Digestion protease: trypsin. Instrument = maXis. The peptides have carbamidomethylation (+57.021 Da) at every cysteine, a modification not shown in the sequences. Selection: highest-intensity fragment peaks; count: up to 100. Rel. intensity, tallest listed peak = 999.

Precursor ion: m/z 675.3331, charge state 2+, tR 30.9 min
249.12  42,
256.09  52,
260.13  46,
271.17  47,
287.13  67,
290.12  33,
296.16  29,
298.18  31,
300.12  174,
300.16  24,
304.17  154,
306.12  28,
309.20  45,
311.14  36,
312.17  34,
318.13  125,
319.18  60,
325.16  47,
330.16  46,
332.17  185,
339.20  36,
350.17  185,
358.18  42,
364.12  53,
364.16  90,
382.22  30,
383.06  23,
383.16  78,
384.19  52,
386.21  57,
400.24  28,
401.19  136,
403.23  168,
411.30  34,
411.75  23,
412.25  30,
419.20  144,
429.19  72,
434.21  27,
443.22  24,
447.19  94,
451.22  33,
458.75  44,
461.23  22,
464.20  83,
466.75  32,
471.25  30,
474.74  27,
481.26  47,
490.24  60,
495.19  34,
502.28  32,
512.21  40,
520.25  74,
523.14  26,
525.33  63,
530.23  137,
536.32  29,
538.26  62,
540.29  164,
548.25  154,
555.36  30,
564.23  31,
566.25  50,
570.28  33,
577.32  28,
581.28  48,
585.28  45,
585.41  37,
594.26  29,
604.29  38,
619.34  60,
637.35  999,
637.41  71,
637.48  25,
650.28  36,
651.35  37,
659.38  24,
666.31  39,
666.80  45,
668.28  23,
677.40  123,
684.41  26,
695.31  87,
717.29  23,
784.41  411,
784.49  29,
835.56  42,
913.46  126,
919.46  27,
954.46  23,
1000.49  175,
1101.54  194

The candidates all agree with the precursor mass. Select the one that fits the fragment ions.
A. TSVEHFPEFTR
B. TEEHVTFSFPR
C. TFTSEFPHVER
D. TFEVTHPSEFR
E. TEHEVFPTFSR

Pick C, TFTSEFPHVER. Number of matched b and y ions: 2 for A, 0 for B, 12 for C, 5 for D and 1 for E.

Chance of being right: 99%
Assigned peaks:
637.35: y(5)
784.41: y(6)
1101.54: y(9)
332.17: b(3)-H2O
350.17: b(3)
1000.49: y(8)
300.12: internal TSE-H2O
403.23: y(3)
540.29: y(4)
304.17: y(2)
419.20: b(4)-H2O
913.46: y(7)
318.13: internal TSE
695.31: b(6)-H2O
287.13: y(2)-NH3
538.26: a(5)
619.34: y(5)-H2O
319.18: y(5)^2
566.25: b(5)
481.26: internal FPHV
249.12: b(2)